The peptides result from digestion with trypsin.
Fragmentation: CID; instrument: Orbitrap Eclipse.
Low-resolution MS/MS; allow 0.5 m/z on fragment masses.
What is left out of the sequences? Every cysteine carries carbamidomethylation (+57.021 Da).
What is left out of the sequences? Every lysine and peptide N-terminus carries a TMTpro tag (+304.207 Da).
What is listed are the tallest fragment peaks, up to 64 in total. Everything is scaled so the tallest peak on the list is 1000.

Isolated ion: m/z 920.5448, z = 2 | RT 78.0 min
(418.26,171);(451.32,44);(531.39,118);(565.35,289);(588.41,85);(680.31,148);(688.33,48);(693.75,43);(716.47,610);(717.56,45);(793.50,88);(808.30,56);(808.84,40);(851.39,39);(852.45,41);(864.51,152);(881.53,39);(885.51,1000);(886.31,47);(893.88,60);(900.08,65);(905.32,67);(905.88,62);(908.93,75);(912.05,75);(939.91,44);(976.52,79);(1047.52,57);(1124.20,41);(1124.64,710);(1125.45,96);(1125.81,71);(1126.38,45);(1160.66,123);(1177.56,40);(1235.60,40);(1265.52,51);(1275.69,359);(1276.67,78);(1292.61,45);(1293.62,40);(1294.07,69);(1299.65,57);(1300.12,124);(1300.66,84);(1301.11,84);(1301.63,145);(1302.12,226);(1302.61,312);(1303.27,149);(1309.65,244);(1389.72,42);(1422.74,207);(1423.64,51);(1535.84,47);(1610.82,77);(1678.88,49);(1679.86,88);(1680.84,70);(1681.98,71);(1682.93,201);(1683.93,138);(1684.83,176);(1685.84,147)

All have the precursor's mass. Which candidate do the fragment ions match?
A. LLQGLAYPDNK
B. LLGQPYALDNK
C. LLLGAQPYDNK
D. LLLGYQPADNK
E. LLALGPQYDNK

LLGQPYALDNK (B). Compare the matched b and y ions: 12 for A, 17 for B, 10 for C, 12 for D and 11 for E.

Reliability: 0.99
Fragment ions:
418.26,b1
451.32,y1
531.39,b2
565.35,y2
588.41,b3
680.31,y3
716.47,b4
717.56,b4+i
793.50,y4
864.51,y5
976.52,b6
1047.52,b7
1124.64,y7
1125.45,y7+i
1160.66,b8
1235.60,y8-NH3
1275.69,b9
1276.67,b9+i
1292.61,y9-NH3
1293.62,y9-NH3+i
1309.65,y9
1389.72,b10
1422.74,y10
1423.64,y10+i